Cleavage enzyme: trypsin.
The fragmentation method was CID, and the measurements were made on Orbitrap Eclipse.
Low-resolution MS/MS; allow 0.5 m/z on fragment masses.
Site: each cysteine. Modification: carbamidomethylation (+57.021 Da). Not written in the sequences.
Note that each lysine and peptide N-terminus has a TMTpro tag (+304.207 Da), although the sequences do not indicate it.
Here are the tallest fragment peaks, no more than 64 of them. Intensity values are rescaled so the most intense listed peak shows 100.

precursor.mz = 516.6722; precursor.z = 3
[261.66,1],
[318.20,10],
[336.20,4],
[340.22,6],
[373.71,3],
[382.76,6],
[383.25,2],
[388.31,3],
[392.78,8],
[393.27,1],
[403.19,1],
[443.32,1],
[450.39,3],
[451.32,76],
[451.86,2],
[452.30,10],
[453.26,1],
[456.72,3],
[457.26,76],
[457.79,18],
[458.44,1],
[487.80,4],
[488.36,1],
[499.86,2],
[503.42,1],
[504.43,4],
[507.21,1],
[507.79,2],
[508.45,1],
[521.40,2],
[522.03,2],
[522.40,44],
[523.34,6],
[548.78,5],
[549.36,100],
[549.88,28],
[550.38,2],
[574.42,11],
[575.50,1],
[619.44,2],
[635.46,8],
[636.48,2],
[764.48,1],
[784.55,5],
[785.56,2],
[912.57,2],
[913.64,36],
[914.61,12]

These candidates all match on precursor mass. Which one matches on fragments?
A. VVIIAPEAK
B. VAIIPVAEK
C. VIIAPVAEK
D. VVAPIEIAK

D, namely VVAPIEIAK. Match counts for b and y ions: 5 for A, 1 for B, 1 for C and 12 for D.

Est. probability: 99%
What each peak is:
  318.20 y3(2+)
  336.20 b4(2+)
  382.76 y4(2+)
  392.78 b5(2+)
  451.32 y1
  457.26 b6(2+)
  487.80 y6(2+)
  504.43 y2-H2O
  522.40 y2
  549.36 b8(2+)
  574.42 b3
  575.50 b3 13C
  635.46 y3
  636.48 y3 13C
  764.48 y4
  784.55 b5
  785.56 b5 13C
  913.64 b6
  914.61 b6 13C